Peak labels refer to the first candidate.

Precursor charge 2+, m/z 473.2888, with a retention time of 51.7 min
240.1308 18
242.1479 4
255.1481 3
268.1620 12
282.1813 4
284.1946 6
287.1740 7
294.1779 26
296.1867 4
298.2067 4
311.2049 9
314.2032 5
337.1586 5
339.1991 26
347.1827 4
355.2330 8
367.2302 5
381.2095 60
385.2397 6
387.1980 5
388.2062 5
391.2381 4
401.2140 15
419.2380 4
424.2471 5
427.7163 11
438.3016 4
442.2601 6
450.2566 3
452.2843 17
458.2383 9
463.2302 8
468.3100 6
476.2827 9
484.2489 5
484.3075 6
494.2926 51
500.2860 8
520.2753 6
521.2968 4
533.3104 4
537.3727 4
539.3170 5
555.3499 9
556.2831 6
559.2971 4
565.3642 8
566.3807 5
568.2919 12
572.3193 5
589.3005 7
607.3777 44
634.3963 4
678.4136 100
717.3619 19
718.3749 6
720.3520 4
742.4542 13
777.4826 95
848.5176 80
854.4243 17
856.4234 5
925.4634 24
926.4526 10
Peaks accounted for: y2 at 294.18; y3 at 381.21; y4 at 494.29; y5 at 607.38; y6 at 678.41; y7 at 777.48; y8 at 848.52; b3 at 268.16; b4 at 339.20; b5 at 452.28; b6 at 565.36; y4-H2O at 476.28; a4 at 311.20; a6 at 537.37; internal-AVA at 242.15; internal-VAI at 284.19; internal-ILS at 314.20; internal-AVAI at 355.23; internal-AILS at 385.24
Candidate: PAVAILSFK 99%
Modifications: none | Precursor error: -6.8 ppm | Explained intensity: 64% | Cleavages seen: 7 of 8 | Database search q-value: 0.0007 | Protein match: WD repeat and HMG-box DNA-binding protein 1 (WDHD1, O75717) | Protein positions: 704-712 | Residues the ladder does not order: F8-K9

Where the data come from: The analysed material came from Homo sapiens. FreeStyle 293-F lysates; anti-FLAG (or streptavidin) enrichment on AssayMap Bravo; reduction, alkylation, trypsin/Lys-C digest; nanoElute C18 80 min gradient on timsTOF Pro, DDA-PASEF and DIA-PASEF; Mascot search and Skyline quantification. Recorded for this sample: strain: FreeStyle 293-F; material: cells; treatment: vehicle (DMSO); time: 10 min. Digestion was done with trypsin.